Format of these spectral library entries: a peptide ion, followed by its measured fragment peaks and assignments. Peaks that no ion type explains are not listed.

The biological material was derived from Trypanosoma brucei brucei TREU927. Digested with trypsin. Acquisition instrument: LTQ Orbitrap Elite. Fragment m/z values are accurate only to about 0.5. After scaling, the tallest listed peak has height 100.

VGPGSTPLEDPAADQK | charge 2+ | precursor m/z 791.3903
> x = 258.12 relInt = 6 annotation = y2-NH3
> x = 275.27 relInt = 5 annotation = y2
> x = 390.30 relInt = 4 annotation = y3
> x = 398.23 relInt = 3 annotation = b5
> x = 481.20 relInt = 14 annotation = b6-H2O
> x = 499.22 relInt = 8 annotation = b6
> x = 629.38 relInt = 40 annotation = y6
> x = 630.37 relInt = 9 annotation = y6 isotope
> x = 704.55 relInt = 10 annotation = y14-H2O++
> x = 713.50 relInt = 100 annotation = y14++
> x = 742.14 relInt = 16 annotation = y15++
> x = 744.38 relInt = 14 annotation = y7
> x = 820.53 relInt = 3 annotation = b9-H2O
> x = 873.44 relInt = 4 annotation = y8
> x = 935.58 relInt = 3 annotation = b10-H2O
> x = 953.47 relInt = 12 annotation = b10
> x = 954.53 relInt = 5 annotation = b10 isotope
> x = 1083.57 relInt = 73 annotation = y10
> x = 1084.53 relInt = 27 annotation = y10 isotope
> x = 1184.58 relInt = 9 annotation = y11
> x = 1185.73 relInt = 5 annotation = y11 isotope
> x = 1271.67 relInt = 5 annotation = y12
> x = 1272.59 relInt = 3 annotation = y12 isotope
> x = 1307.71 relInt = 10 annotation = b14
> x = 1308.73 relInt = 6 annotation = b14 isotope
Conf.: 99%

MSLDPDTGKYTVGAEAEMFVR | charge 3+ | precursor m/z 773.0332
> x = 421.35 relInt = 7 annotation = y3
> x = 447.23 relInt = 15 annotation = b4
> x = 552.38 relInt = 13 annotation = y4
> x = 654.97 relInt = 10 annotation = b12++
> x = 681.35 relInt = 25 annotation = y5
> x = 718.97 relInt = 7 annotation = b14++
> x = 752.42 relInt = 33 annotation = y6
> x = 753.35 relInt = 9 annotation = y6 isotope
> x = 760.35 relInt = 10 annotation = b7
> x = 819.22 relInt = 13 annotation = b16++
> x = 881.53 relInt = 17 annotation = y7
> x = 883.75 relInt = 11 annotation = b17++
> x = 936.18 relInt = 100 annotation = y17++
> x = 945.37 relInt = 7 annotation = b9
> x = 949.26 relInt = 19 annotation = b18++
> x = 952.64 relInt = 8 annotation = y8
> x = 993.71 relInt = 21 annotation = y18++
> x = 1009.47 relInt = 24 annotation = y9
> x = 1010.54 relInt = 13 annotation = y9 isotope
> x = 1022.63 relInt = 8 annotation = b19++
> x = 1050.09 relInt = 20 annotation = y19++
> x = 1072.39 relInt = 14 annotation = b20++
Conf.: 99%

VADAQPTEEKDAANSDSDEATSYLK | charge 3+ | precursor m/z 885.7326
> x = 485.20 relInt = 12 annotation = b5
> x = 926.55 relInt = 4 annotation = y8
> x = 1013.46 relInt = 6 annotation = y9
> x = 1014.63 relInt = 3 annotation = y9 isotope
> x = 1077.27 relInt = 13 annotation = y20-H2O++
> x = 1086.27 relInt = 100 annotation = y20++
> x = 1128.51 relInt = 5 annotation = y10
> x = 1129.50 relInt = 3 annotation = y10 isotope
> x = 1150.13 relInt = 4 annotation = y21++
> x = 1185.77 relInt = 7 annotation = y22++
> x = 1215.60 relInt = 3 annotation = y11
> x = 1243.32 relInt = 14 annotation = y23++
Conf.: 99%

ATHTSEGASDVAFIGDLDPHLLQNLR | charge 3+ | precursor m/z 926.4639
> x = 495.91 relInt = 100 annotation = y8++
> x = 530.27 relInt = 19 annotation = y4
> x = 643.43 relInt = 39 annotation = y5
> x = 755.36 relInt = 16 annotation = b8
> x = 756.48 relInt = 39 annotation = y6
> x = 757.53 relInt = 15 annotation = y6 isotope
> x = 825.88 relInt = 10 annotation = y14++
> x = 861.69 relInt = 18 annotation = y15++
> x = 869.40 relInt = 80 annotation = y24+++
> x = 894.42 relInt = 13 annotation = b18++
> x = 911.15 relInt = 15 annotation = y16++
> x = 990.61 relInt = 91 annotation = y8
> x = 991.64 relInt = 37 annotation = y8 isotope
> x = 1011.77 relInt = 19 annotation = b20++
> x = 1056.55 relInt = 12 annotation = b11
> x = 1068.04 relInt = 16 annotation = b21++
> x = 1076.30 relInt = 52 annotation = y20++
> x = 1105.67 relInt = 25 annotation = y9
> x = 1106.62 relInt = 14 annotation = y9 isotope
> x = 1124.79 relInt = 13 annotation = b22++
> x = 1127.55 relInt = 16 annotation = b12
> x = 1140.82 relInt = 28 annotation = y21++
> x = 1183.94 relInt = 31 annotation = y22++
> x = 1218.87 relInt = 12 annotation = y10
> x = 1234.97 relInt = 51 annotation = y23++
> x = 1274.60 relInt = 13 annotation = b13
> x = 1390.77 relInt = 28 annotation = y12
> x = 1391.69 relInt = 19 annotation = y12 isotope
> x = 1787.88 relInt = 25 annotation = b18
> x = 1788.84 relInt = 21 annotation = b18 isotope
Conf.: 99%

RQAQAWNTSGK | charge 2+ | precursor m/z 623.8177
> x = 291.15 relInt = 9 annotation = y3
> x = 506.40 relInt = 11 annotation = y5
> x = 555.43 relInt = 16 annotation = b5
> x = 615.10 relInt = 100 annotation = precursor-H2O++
> x = 741.44 relInt = 17 annotation = b6
> x = 742.46 relInt = 8 annotation = b6 isotope
> x = 838.51 relInt = 10 annotation = b7-NH3
> x = 855.55 relInt = 8 annotation = b7
> x = 956.69 relInt = 8 annotation = b8
> x = 1043.65 relInt = 9 annotation = b9
Conf.: 99%